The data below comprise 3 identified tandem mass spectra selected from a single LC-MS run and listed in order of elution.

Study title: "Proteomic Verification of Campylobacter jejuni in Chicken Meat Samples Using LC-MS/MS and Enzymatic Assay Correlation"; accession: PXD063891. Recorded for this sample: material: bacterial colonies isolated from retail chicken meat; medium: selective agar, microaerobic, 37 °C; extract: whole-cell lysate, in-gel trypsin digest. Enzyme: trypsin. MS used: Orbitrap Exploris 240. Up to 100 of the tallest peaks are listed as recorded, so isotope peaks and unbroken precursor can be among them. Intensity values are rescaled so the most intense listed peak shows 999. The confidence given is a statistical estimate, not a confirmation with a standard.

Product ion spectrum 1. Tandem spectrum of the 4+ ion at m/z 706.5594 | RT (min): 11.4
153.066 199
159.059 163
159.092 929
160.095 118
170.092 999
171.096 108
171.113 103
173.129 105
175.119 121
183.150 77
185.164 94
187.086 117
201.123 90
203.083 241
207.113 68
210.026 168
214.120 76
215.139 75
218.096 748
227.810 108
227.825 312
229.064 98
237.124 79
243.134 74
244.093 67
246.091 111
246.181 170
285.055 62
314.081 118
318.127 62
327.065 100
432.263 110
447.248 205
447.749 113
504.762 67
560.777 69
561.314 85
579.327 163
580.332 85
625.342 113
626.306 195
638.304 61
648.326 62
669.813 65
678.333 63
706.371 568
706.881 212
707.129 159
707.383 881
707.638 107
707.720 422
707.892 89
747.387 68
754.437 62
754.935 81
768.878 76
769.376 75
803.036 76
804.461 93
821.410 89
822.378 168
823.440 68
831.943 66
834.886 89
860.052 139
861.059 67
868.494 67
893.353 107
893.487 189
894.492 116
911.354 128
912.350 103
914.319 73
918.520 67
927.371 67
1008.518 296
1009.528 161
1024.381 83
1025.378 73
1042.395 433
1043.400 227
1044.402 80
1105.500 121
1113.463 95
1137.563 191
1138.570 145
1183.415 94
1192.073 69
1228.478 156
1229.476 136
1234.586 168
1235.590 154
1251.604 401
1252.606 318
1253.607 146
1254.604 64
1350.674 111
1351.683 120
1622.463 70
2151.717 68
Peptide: NMN(+0.98)GYSSHTYMWVNEDGEKFWVK (high)
Elemental formula: C127H175N31O39S2 | Theoretical neutral mass: 2822.2105 Da | Matched intensity: 37% | Backbone bonds with an ion: 10 of 22 | Neutral mass: 2822.208 Da
Fragment assignments: y2 246.181 | y3 432.263 | y4 579.327 | y7 893.487 | y7++ 447.248 | y8 1008.518 | y8++ 504.762 | y9 1137.563 | y10 1251.604 | y10++ 626.306 | y11 1350.674 | y12++ 768.878 | y21+++ 860.052 | b2 246.091 | y10-NH3 1234.586 | b2-NH3 229.064 | a2 218.096 | imm(W) 159.092 | imm(W) isotope 160.095 | y7++ isotope 447.749 | y4 isotope 580.332 | y12++ isotope 769.376 | y7 isotope 894.492 | y8 isotope 1009.528 | y9 isotope 1138.570 | y10-NH3 isotope 1235.590 | y10 isotope 1252.606 | y10 2nd isotope 1253.607 | y10 3rd isotope 1254.604 | y11 isotope 1351.683

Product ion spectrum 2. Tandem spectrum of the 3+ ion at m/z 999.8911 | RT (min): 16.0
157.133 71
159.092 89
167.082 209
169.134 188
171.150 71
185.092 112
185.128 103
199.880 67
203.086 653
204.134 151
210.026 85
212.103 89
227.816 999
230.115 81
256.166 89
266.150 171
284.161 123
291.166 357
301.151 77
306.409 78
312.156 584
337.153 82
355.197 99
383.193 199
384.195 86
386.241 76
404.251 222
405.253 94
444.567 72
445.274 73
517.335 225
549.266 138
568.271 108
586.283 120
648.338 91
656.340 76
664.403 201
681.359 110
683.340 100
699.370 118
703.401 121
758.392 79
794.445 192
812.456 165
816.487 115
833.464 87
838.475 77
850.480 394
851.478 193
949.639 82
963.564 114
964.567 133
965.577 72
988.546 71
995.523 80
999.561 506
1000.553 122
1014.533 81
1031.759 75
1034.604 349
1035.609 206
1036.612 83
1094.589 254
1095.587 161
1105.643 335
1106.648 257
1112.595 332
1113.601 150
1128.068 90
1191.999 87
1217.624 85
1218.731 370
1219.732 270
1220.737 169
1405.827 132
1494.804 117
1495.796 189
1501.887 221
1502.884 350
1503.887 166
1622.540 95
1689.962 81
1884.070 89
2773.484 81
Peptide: GATAN(+0.98)GILLGSGVPVDAPSVIAALWFLLSGK picked at isotope +2 (high)
Elemental formula: C139H223N33O40 | Theoretical neutral mass: 2994.6430 Da | Matched intensity: 64% | Backbone bonds with an ion: 17 of 30 | Neutral mass: 2996.651 Da (M+2 peak)
Fragment assignments: y2 204.134 | y3 291.166 | y4 404.251 | y5 517.335 | y6 664.403 | y7 850.480 | y8 963.564 | y9 1034.604 | y10 1105.643 | y11 1218.731 | y14 1501.887 | y18 1884.070 | b3 230.115 | b4 301.151 | b7 586.283 | b8 699.370 | b9 812.456 | b13 1112.595 | y4-H2O 386.241 | y7-NH3 833.464 | b3-H2O 212.103 | b7-H2O 568.271 | b8-H2O 681.359 | b9-H2O 794.445 | b12-H2O 995.523 | b13-H2O 1094.589 | int(IA-CO) 157.133 | int(PS-H2O) 167.082 | int(PS) 185.092 | int(IA) 185.128 | int(IAA) 256.166 | int(PSV-H2O) 266.150 | int(PSV) 284.161 | int(PVD) 312.156 | int(APSV) 355.197 | int(PVDA) 383.193 | imm(W) 159.092 | int(PVDA) isotope 384.195 | y4 isotope 405.253 | y7 isotope 851.478 | y8 isotope 964.567 | y8 2nd isotope 965.577 | y9 isotope 1035.609 | y9 2nd isotope 1036.612 | b13-H2O isotope 1095.587 | y10 isotope 1106.648 | b13 isotope 1113.601 | y11 isotope 1219.732 | y11 2nd isotope 1220.737 | y14 isotope 1502.884 | y14 2nd isotope 1503.887

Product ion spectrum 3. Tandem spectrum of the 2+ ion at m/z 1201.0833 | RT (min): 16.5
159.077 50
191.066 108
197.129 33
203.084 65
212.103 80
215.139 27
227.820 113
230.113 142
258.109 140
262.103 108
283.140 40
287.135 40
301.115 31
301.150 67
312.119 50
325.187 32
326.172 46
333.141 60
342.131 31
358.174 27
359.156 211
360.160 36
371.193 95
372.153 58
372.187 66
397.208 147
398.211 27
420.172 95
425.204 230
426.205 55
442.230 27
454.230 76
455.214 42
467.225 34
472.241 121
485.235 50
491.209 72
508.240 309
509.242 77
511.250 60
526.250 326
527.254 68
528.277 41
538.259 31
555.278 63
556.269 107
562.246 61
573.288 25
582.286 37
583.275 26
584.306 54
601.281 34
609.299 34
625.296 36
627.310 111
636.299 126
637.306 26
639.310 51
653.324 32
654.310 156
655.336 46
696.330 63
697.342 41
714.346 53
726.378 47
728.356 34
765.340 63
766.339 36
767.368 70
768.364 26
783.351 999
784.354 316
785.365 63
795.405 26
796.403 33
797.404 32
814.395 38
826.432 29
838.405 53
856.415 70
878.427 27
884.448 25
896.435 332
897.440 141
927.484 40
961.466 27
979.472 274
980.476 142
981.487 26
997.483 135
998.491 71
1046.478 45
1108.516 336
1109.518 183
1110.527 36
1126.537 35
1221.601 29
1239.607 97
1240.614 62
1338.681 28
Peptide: QAEITQELTEIVGGADALAASAAGD (high)
Elemental formula: C100H165N27O41 | Theoretical neutral mass: 2400.1656 Da | Matched intensity: 54% | Backbone bonds with an ion: 8 of 24 | Neutral mass: 2400.152 Da
Fragment assignments: y2 191.066 | y3 262.103 | y4 333.141 | y5 420.172 | y6 491.209 | y7 562.246 | y13 1046.478 | b4 442.230 | y9-H2O 728.356 | b3-NH3 312.119 | b4-NH3 425.204 | b5-NH3 526.250 | b6-H2O 653.324 | b6-NH3 654.310 | b7-NH3 783.351 | b8-NH3 896.435 | b9-NH3 997.483 | b11-NH3 1239.607 | b12-NH3 1338.681 | a3 301.150 | int(AS) 159.077 | int(IT-H2O) 197.129 | int(TQ-H2O) 212.103 | int(IT) 215.139 | int(TQ) 230.113 | int(QE) 258.109 | int(SAAG) 287.135 | int(GGAD) 301.115 | int(TQE) 359.156 | int(QEL) 371.193 | int(EITQ) 472.241 | int(TQE) isotope 360.160 | b4-NH3 isotope 426.205 | b5-NH3 isotope 527.254 | b7-NH3 isotope 784.354 | b8-NH3 isotope 897.440 | b9-NH3 isotope 998.491 | b11-NH3 isotope 1240.614